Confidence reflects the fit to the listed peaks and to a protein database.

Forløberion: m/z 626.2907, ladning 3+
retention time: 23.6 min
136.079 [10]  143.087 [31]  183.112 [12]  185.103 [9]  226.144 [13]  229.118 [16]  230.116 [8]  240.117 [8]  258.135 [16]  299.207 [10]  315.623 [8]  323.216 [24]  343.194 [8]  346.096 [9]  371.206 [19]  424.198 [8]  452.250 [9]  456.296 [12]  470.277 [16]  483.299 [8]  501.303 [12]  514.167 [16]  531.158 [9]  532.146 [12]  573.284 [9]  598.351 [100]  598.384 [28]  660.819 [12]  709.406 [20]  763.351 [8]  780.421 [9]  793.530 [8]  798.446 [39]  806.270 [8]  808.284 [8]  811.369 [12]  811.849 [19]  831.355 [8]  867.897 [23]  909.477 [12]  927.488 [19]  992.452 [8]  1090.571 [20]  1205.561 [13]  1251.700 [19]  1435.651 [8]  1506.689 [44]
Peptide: AALDADDDYEAEPPKEK
Conf.: 99%
Formula: C80H121N19O33
Theoretical neutral mass: 1875.8374 Da
Error: +6.8 ppm
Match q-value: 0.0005
Precursor neutral mass: 1875.850 Da
Residues the ladder does not order: A11-E12, P14-K17
Annotated peaks:
y5: 598.351
y13: 1506.689
y7: 798.446
b2: 143.087
int(PPK): 323.216
y15(2+): 867.897
y9: 1090.571
y6-H2O: 709.406
y8: 927.488
b4: 371.206
int(LD): 229.118
y2-H2O: 258.135
y10: 1205.561
y8-H2O: 909.477
y4: 501.303
y11(2+): 660.819
y14(2+): 811.369
immonium Y: 136.079
int(DDD): 346.096
y7-H2O: 780.421
y4-H2O: 483.299
y12: 1435.651

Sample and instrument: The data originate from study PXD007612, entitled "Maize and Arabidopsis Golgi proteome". The study covers Arabidopsis thaliana and Zea mays. The proteins had been digested by trypsin. Acquired on TripleTOF 5600.